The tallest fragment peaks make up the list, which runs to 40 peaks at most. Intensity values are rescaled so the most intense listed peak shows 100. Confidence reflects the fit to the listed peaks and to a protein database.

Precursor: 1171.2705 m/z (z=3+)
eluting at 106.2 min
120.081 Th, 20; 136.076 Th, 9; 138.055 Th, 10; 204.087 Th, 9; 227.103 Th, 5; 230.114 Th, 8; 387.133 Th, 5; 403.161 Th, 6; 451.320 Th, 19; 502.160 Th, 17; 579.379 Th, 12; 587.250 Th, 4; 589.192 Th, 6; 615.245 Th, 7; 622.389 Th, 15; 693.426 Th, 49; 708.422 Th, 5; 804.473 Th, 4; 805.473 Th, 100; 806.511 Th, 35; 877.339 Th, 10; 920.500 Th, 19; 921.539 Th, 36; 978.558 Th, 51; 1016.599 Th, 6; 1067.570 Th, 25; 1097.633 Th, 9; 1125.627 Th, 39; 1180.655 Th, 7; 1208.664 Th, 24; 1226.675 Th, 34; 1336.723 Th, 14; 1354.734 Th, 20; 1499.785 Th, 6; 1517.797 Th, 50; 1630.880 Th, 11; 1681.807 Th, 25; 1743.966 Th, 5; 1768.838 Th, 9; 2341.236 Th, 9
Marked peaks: 120.081 (Imm-F); 136.076 (Imm-Y); 227.103 (internal-PE); 230.114 (internal-TQ); 387.133 (internal-PEC[Carbamidomethyl]); 451.320 (y(1)); 502.160 (internal-PEC[Carbamidomethyl]D); 579.379 (y(2)); 615.245 (internal-PEC[Carbamidomethyl]DI); 622.389 (b(3)); 693.426 (b(4)); 708.422 (y(3)); 805.473 (y(4)); 806.511 (b(5)); 920.500 (y(5)); 921.539 (b(6)); 978.558 (b(7)); 1067.570 (y(6)); 1097.633 (a(8)); 1125.627 (b(8)); 1180.655 (y(7)); 1208.664 (b(9)-H2O); 1226.675 (b(9)); 1336.723 (b(10)-H2O); 1354.734 (b(10)); 1499.785 (b(11)-H2O); 1517.797 (b(11)); 1630.880 (b(12)); 1681.807 (y(11)); 1743.966 (b(13)); 1768.838 (y(12))
Possible peptides:
  [TMTpro]-GFLAIDGFTQYLLSPEC[Carbamidomethyl]DIFDPEQK[TMTpro] (0.99)
Theoretical neutral mass: 3510.7878 Da; Precursor error: +0.5 ppm; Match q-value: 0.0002; Protein: Inactive phospholipase C-like protein 1 (Plcl1, Q62688); Protein's organism: Rattus norvegicus

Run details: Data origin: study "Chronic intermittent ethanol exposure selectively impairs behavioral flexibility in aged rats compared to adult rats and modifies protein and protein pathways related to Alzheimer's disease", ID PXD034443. Sample species: Rattus norvegicus. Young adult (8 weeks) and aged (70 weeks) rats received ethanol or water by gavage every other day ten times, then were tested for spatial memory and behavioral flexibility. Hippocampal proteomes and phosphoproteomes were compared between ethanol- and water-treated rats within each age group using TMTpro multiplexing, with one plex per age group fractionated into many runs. Sample conditions: material: hippocampus; time: aged (70 weeks old at start); tmt mix: ethanol gavage and water gavage rats; fraction: 9. Enzyme used for proteolysis: trypsin. MS/MS acquired on Q Exactive HF.